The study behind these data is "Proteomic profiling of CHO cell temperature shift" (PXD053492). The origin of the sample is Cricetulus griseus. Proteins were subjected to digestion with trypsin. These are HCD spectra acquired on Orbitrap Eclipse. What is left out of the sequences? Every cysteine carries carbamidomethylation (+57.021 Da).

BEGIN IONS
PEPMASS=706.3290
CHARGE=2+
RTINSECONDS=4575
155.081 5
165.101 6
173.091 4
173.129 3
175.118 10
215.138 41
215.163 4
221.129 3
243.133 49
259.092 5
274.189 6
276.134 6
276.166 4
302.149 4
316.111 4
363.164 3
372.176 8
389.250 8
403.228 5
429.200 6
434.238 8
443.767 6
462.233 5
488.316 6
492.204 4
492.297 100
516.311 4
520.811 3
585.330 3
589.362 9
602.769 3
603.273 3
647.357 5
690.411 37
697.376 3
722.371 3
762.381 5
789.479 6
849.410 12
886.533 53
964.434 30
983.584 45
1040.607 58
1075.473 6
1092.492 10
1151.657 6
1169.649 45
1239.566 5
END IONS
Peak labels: {"175.118": "y1", "274.189": "y2", "403.228": "y3", "516.311": "y4", "647.357": "y5", "762.381": "y6", "849.410": "y7", "964.434": "y8", "1092.492": "y9", "1239.566": "y10", "173.091": "b2", "1075.473": "y9-17", "155.081": "b2-18", "302.149": "b3-18"}
Best match: ATFQDSDMLEVR
Certainty: very high, 99%
Elemental formula: C59H94N16O22S
Precursor error: -1.0 ppm
Matched intensity: 17%
Backbone bonds with an ion: 10 of 11
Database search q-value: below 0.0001
Source protein: Dihydroorotate dehydrogenase (quinone), mitochondrial (Dhodh, G3HAH3)
Location: 70-81
Organism: Cricetulus griseus
Observed mass: 1410.643 Da
Residues whose order the peaks leave open: A1-T2
Likely co-fragmented peptide: LEEGPPVTTVLTR [z=2] - b2 243.133, y2 276.166, b3 372.176, y3 389.250, b4 429.200, y4 488.316, y5 589.362, y6 690.411, b7 722.371, y7 789.479, y8 886.533, y9 983.584, y10 1040.607, y11 1169.649